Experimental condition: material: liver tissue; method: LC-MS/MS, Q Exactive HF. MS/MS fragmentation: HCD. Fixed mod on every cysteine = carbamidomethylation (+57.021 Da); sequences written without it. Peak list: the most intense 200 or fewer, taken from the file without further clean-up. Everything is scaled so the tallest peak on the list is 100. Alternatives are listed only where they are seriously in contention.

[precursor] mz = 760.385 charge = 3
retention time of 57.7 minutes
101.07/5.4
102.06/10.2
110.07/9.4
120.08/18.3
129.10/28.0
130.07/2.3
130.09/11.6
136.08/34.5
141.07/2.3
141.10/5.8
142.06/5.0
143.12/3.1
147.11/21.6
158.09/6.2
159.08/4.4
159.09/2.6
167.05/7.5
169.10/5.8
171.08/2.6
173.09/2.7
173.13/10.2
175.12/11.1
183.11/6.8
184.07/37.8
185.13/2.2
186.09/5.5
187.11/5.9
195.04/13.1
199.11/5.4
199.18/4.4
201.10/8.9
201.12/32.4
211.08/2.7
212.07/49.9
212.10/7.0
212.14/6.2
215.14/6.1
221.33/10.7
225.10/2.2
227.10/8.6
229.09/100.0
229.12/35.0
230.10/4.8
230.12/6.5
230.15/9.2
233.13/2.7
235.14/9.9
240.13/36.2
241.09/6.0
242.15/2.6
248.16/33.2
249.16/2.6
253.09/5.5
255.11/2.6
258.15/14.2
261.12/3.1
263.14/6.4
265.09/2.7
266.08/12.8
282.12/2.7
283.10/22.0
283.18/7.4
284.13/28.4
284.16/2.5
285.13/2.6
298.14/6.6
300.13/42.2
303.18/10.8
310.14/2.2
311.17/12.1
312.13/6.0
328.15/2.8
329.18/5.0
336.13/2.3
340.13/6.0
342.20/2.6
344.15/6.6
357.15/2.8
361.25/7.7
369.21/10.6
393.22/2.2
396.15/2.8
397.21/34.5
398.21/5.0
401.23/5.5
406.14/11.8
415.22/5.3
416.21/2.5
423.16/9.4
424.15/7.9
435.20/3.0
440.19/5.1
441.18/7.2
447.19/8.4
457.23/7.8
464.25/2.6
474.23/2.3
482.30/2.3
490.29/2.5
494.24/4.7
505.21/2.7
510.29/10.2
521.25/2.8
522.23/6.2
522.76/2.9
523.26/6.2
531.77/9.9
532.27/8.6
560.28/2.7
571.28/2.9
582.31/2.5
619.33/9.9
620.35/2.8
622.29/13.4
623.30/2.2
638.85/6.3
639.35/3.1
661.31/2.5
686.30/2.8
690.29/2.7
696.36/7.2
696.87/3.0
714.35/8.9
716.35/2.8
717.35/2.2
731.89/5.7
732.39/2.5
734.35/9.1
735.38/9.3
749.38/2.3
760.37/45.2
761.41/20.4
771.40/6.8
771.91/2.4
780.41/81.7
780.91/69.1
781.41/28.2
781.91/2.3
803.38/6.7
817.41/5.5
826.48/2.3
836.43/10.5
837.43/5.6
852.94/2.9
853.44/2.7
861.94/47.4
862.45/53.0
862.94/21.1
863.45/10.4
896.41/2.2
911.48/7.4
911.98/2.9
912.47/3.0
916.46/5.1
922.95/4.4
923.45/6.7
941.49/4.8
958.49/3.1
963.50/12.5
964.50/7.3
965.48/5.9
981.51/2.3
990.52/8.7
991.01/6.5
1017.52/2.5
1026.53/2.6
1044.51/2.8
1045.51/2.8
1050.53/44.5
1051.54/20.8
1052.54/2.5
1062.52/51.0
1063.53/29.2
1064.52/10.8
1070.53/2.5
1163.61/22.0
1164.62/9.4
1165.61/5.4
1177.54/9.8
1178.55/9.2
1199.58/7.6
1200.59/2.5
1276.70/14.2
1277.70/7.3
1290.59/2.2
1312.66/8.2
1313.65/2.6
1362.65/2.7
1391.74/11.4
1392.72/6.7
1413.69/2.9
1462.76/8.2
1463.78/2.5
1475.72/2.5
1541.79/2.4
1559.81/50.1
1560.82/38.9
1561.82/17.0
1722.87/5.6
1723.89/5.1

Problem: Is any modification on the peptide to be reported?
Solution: No, none to report.

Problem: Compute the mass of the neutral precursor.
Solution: The neutral mass is 2278.133 Da, from (m/z − 1.00728) × 3.

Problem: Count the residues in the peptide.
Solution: The peptide has 21 residues.

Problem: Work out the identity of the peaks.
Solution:
| m/z | ion |
|---|---|
| 147.11 | y1+ |
| 248.16 | y2+ |
| 361.25 | y3+ |
| 490.29 | y4+ |
| 619.33 | y5+ |
| 734.35 | y6+ |
| 963.50 | y8+ |
| 1050.53 | y9+ |
| 1163.61 | y10+ |
| 582.31 | y10++ |
| 1276.70 | y11+ |
| 638.85 | y11++ |
| 1391.74 | y12+ |
| 696.36 | y12++ |
| 1462.76 | y13+ |
| 731.89 | y13++ |
| 1559.81 | y14+ |
| 780.41 | y14++ |
| 1722.87 | y15+ |
| 861.94 | y15++ |
| 911.48 | y16++ |
| 990.52 | y18++ |
| 229.09 | b2+ |
| 300.13 | b3+ |
| 357.15 | b4+ |
| 129.10 | y1-H2O+ |
| 130.09 | y1-NH3+ |
| 230.15 | y2-H2O+ |
| 716.35 | y6-H2O+ |
| 1541.79 | y14-H2O+ |
| 771.40 | y14-H2O++ |
| 852.94 | y15-H2O++ |
| 981.51 | y18-H2O++ |
| 1017.52 | y19-NH3++ |
| 211.08 | b2-H2O+ |
| 212.07 | b2-NH3+ |
| 282.12 | b3-H2O+ |
| 283.10 | b3-NH3+ |
| 340.13 | b4-NH3+ |
| 440.19 | b5-H2O+ |
| 441.18 | b5-NH3+ |
| 201.10 | a2+ |
| 141.07 | internal-GT-H2O |
| 141.10 | internal-PA-CO |
| 158.09 | internal-NA-CO |
| 159.08 | internal-GT |
| 169.10 | internal-PA |
| 173.13 | internal-TV-CO |
| 183.11 | internal-TV-H2O |
| 186.09 | internal-NA |
| 201.12 | internal-TV |
| 215.14 | internal-IT |
| 229.12 | internal-DL |
| 233.13 | internal-YP-CO |
| 235.14 | internal-VY-CO |
| 240.13 | internal-GTV-H2O |
| 258.15 | internal-GTV |
| 261.12 | internal-YP |
| 263.14 | internal-VY |
| 284.13 | internal-PAD |
| 329.18 | internal-AGTV |
| 342.20 | internal-DLL |
| 397.21 | internal-PADL |
| 447.19 | internal-YPAD |
| 510.29 | internal-PADLL |
| 102.06 | imm(E) |
| 136.08 | imm(Y) |
| 230.10 | b2+ M+1 |
| 249.16 | y2+ M+1 |
| 285.13 | internal-PAD M+1 |
| 398.21 | internal-PADL M+1 |
| 639.35 | y11++ M+1 |
| 696.87 | y12++ M+1 |
| 717.35 | y6-H2O+ M+1 |
| 732.39 | y13++ M+1 |
| 771.91 | y14-H2O++ M+1 |
| 780.91 | y14++ M+1 |
| 781.41 | y14++ M+2 |
| 853.44 | y15-H2O++ M+1 |
| 862.45 | y15++ M+1 |
| 862.94 | y15++ M+2 |
| 863.45 | y15++ M+3 |
| 911.98 | y16++ M+1 |
| 964.50 | y8+ M+1 |
| 991.01 | y18++ M+1 |
| 1051.54 | y9+ M+1 |
| 1052.54 | y9+ M+2 |
| 1164.62 | y10+ M+1 |
| 1277.70 | y11+ M+1 |
| 1560.82 | y14+ M+1 |
| 1561.82 | y14+ M+2 |
| 1723.89 | y15+ M+1 |

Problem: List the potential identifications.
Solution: NNAGTVYPADLLSTKDEEITK
Confidence: very high

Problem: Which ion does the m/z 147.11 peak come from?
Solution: The peak at m/z 147.11 is y1+: the last residue (K), charge 1+.

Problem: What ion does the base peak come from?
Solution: The signal at m/z 229.09 corresponds to b2+, namely the first 2 residues (NN), charge 1+.